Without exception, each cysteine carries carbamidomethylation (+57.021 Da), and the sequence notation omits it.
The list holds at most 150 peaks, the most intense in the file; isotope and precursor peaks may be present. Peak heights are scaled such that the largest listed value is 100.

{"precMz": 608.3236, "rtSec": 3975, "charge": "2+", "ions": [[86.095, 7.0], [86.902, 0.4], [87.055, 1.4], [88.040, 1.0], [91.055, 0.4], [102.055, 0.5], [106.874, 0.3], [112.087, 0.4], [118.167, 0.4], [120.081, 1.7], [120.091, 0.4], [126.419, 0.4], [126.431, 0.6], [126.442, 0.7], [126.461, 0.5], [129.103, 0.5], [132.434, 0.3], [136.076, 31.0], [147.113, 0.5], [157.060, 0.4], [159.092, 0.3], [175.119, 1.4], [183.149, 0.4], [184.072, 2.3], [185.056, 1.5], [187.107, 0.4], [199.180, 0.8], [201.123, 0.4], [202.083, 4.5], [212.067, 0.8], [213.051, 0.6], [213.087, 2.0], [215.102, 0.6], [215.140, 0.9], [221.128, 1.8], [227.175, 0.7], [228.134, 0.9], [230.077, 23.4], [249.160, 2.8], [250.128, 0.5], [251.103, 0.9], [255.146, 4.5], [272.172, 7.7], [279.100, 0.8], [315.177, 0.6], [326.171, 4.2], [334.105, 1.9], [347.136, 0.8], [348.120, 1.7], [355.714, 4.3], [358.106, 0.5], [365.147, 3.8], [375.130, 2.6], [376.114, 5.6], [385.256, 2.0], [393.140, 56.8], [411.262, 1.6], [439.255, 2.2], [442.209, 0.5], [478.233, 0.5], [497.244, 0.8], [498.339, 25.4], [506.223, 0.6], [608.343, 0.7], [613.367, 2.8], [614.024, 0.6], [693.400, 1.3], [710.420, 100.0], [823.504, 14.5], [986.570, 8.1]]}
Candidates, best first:
* NDYIPDLIPR, confident
Mods: none
Elemental formula: C55H86N14O17
Monoisotopic mass: 1214.6295 Da
Mass error: +2.6 ppm
Explained intensity: 91%
Source protein: Mannose-6-phosphate isomerase (SMACR_09165, A0A8S8ZWY9)
Position in protein: 218-227
Taxon: Sordaria macrospora
Residues the ladder does not order: N1-D2
Marked peaks:
86.095 immonium L/I
87.055 a(1)
88.040 immonium D
112.087 immonium R-NH3
136.076 immonium Y
175.119 y(1)
199.180 internal LI-CO
202.083 a(2)
212.067 b(2)-H2O
213.051 b(2)-NH3
213.087 internal PD
227.175 internal LI
230.077 b(2)
251.103 internal DY-CO
255.146 y(2)-NH3
272.172 y(2)
279.100 internal DY
326.171 internal IPD
355.714 y(6) 2+
365.147 a(3)
375.130 b(3)-H2O
376.114 b(3)-NH3
385.256 y(3)
393.140 b(3)
439.255 internal IPDL
478.233 a(4)
498.339 y(4)
506.223 b(4)
613.367 y(5)
693.400 y(6)-NH3
710.420 y(6)
823.504 y(7)
986.570 y(8)

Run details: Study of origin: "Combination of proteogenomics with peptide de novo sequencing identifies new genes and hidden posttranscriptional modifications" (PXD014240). The origin of the sample is Sordaria macrospora. Conditions of this sample: strain: R19027 (wild type); genotype: wild type; genome: PRJNA391581; material: mycelium; time: 7 days; medium: BMM liquid medium; method: trypsin digestion, pH 8. The protease here was trypsin.